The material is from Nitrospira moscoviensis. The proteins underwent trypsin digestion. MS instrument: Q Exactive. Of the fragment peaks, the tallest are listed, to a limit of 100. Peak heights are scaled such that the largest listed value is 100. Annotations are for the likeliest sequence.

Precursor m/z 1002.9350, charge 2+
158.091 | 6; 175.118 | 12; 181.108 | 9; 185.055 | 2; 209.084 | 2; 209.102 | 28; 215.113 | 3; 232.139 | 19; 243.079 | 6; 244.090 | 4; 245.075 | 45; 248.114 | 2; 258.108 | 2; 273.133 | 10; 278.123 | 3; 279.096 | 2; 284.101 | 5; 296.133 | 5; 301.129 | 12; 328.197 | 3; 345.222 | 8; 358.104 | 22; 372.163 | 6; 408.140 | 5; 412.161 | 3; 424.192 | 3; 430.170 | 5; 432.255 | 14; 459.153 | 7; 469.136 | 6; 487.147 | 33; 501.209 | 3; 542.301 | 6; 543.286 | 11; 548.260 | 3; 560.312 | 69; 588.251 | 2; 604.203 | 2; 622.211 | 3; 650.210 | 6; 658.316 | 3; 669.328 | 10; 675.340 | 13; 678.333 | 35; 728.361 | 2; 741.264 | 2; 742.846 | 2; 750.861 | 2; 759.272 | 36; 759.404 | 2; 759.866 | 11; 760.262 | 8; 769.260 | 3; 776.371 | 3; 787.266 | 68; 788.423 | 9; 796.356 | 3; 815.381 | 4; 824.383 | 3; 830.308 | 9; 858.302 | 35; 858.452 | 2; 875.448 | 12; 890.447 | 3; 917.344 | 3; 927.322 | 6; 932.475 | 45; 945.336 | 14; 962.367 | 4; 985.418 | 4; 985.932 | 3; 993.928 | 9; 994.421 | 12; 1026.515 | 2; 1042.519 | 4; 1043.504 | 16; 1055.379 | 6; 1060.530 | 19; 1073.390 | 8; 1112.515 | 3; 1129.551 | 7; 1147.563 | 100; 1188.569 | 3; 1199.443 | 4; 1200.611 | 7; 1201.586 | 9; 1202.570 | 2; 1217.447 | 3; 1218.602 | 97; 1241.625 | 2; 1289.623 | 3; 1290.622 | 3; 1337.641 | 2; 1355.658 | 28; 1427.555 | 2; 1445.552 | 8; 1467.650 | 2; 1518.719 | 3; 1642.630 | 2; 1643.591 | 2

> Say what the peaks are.
158.091 → y1-NH3
175.118 → y1
181.108 → internal-HA-CO
209.102 → internal-HA
215.113 → y2-NH3
232.139 → y2
243.079 → b2
244.090 → internal-DQ
245.075 → internal-DE
273.133 → internal-YH-CO
278.123 → internal-HAS-H2O
296.133 → internal-HAS
301.129 → internal-YH
328.197 → y3-NH3
345.222 → y3
358.104 → b3
372.163 → internal-YHA
408.140 → internal-DEY
412.161 → internal-EYH-H2O
424.192 → internal-HASQ
430.170 → internal-EYH
432.255 → y4
459.153 → a4
469.136 → b4-H2O
487.147 → b4
501.209 → internal-EYHA
542.301 → y5-H2O
543.286 → y5-NH3
560.312 → y5
622.211 → a5
650.210 → b5
658.316 → y6-NH3
669.328 → y13-H2O 2+
675.340 → y6
678.333 → y13 2+
750.861 → y14-H2O 2+
759.272 → a6
759.866 → y14 2+
769.260 → b6-H2O
787.266 → b6
788.423 → y7
815.381 → y15-H2O 2+
824.383 → y15 2+
830.308 → a7
858.302 → b7
875.448 → y8
917.344 → a8
927.322 → b8-H2O
932.475 → y9
945.336 → b8
993.928 → prec-H2O 2+
994.421 → prec-NH3 2+
1042.519 → y10-H2O
1043.504 → y10-NH3
1055.379 → b9-H2O
1060.530 → y10
1073.390 → b9
1129.551 → y11-H2O
1147.563 → y11
1199.443 → b11-H2O
1217.447 → b11
1218.602 → y12
1337.641 → y13-H2O
1355.658 → y13
1427.555 → b13-H2O
1445.552 → b13
1518.719 → y14
1642.630 → b15-H2O

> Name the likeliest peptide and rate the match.
(-17.03)-QMDEYHASQGSLDQSLGR
How sure: 99%
Runners-up: none close

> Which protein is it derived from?
Small ribosomal subunit protein bS1 (rpsA, A0A0K2G782), residues 539 to 556.

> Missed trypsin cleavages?
None present.